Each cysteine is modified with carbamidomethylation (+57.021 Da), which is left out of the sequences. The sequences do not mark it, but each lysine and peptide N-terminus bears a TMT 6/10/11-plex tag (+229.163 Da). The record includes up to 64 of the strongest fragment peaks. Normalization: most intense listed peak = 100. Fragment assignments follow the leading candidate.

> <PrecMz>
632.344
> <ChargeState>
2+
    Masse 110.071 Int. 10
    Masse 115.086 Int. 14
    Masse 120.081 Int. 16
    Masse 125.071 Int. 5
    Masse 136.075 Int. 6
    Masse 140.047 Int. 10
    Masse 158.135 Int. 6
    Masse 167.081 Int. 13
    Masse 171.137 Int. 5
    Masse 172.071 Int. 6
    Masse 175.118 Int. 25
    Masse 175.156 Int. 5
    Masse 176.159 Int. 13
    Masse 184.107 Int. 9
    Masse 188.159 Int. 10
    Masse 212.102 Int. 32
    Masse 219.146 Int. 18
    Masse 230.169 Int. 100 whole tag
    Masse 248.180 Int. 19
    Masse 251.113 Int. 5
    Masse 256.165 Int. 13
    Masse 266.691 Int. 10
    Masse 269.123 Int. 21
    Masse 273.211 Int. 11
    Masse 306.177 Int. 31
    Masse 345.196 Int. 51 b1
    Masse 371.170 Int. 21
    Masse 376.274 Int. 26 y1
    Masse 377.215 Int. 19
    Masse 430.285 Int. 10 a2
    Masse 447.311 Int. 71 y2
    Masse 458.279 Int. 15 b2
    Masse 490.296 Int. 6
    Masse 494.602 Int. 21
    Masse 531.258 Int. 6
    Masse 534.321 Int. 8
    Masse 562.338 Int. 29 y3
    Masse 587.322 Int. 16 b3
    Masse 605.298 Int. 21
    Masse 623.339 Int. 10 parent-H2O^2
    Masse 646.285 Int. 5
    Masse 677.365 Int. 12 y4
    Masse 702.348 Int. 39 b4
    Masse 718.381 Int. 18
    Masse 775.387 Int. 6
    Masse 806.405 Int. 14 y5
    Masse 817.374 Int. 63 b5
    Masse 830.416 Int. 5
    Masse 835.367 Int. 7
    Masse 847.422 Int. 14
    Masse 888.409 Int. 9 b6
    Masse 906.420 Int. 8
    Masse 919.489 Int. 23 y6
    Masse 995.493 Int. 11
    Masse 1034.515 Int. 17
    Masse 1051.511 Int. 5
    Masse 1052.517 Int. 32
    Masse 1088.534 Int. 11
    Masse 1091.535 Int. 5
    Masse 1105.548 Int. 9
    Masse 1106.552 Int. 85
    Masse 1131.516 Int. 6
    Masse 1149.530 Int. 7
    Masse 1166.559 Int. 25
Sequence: DIEDDAK
Confidence in the match: very high
Molecular formula: C48[13C]8H92N10[15N]2O20
Calculated monoisotopic mass: 1262.6760 Da
Matched intensity: 41%
Source protein: Uncharacterized protein (NEMVEDRAFT_v1g242085, A7S0Z7)
Species: Nematostella vectensis

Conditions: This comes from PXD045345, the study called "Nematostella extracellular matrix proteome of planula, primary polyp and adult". Derived from Nematostella vectensis. Experimental condition: material: decellularized mesoglea (extracellular matrix). The proteins were cleaved with trypsin. Instrument of acquisition: Q Exactive.